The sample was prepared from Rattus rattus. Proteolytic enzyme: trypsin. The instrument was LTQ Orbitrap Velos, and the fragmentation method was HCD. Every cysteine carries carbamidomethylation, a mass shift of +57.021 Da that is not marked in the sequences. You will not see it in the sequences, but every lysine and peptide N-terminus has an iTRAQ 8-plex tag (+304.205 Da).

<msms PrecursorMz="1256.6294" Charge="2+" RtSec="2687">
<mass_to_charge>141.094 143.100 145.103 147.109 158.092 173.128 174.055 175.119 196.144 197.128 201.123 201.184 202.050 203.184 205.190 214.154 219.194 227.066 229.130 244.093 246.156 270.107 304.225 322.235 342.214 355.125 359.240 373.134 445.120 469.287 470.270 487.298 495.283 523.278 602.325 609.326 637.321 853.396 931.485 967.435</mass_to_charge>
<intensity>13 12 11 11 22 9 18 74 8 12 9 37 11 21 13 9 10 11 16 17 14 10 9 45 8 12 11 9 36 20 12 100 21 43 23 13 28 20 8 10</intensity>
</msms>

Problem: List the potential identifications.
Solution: {"W[Dioxidation]NTDNTLGTEITVEDQLAR": "90%"}

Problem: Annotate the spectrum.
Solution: {"y1-NH3": 158.092, "int TV-CO": 173.128, "y1": 175.119, "int TV": 201.123, "y2-NH3": 229.130, "int DQ": 244.093, "y2": 246.156, "y3-NH3": 342.214, "int EDQ-H2O": 355.125, "y3": 359.240, "int EDQ": 373.134, "y4-H2O": 469.287, "y4-NH3": 470.270, "y4": 487.298, "a1": 495.283, "b1": 523.278, "y5": 602.325, "a2": 609.326, "b2": 637.321, "b4": 853.396, "y8": 931.485, "b5": 967.435}

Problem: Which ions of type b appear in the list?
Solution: b1, b2, b4 and b5.

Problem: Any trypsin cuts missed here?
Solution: Missed sites: 0.